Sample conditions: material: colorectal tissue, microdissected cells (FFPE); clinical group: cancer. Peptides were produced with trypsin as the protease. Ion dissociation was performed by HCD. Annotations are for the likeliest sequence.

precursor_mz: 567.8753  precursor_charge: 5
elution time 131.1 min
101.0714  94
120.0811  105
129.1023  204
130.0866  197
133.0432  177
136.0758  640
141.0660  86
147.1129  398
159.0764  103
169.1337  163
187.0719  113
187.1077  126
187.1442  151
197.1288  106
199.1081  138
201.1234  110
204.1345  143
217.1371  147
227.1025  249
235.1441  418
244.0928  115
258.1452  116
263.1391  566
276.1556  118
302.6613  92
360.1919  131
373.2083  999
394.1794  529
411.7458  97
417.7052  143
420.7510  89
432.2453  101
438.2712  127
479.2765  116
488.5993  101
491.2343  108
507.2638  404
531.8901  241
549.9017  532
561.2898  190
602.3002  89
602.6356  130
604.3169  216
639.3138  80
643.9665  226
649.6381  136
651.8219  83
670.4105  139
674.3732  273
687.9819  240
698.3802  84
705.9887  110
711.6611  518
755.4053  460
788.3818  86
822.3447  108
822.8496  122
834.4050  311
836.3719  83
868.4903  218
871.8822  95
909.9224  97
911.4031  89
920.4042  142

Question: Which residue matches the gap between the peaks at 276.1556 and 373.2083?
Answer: Gap 97.0527: proline (P), residue mass 97.0528.

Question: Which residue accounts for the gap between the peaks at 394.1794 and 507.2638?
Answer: The residue matching the gap of 113.0844 is leucine or isoleucine (L/I), residue mass 113.0841.

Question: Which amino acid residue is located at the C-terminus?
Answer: Lysine, symbol K.

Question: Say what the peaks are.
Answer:
mz,ion
147.11,y1 +K
276.16,y2 +E
373.21,y3 +P
187.11,y3 2+
651.82,y11 2+
788.38,y13 2+ +C(cam)I
909.92,y15 2+ +DQ
649.64,y16 3+ +Q
687.98,y17 3+ +D
711.66,y18 3+ +A
263.14,b2 +YV
394.18,b3 +M
507.26,b4 +L
604.32,b5 +P
129.10,y1-H2O
130.09,y1-NH3
258.15,y2-H2O
235.14,a2
159.08,internal-AD-CO
169.13,internal-PV-CO
187.07,internal-AD
197.13,internal-PV
199.11,internal-PE-CO
201.12,internal-TV
227.10,internal-PE
244.09,internal-DQ
101.07,imm Q
133.04,imm C(cam)
136.08,imm Y

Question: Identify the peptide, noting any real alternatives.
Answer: YVMLPVADQDQC(cam)IRHYEGSTVPEK [99%]

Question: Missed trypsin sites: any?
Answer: Uncut after R14; total 1.

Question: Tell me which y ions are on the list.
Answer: y1, y2, y3, y11, y13, y15, y16, y17 and y18.

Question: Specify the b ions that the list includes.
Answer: b2, b3, b4 and b5.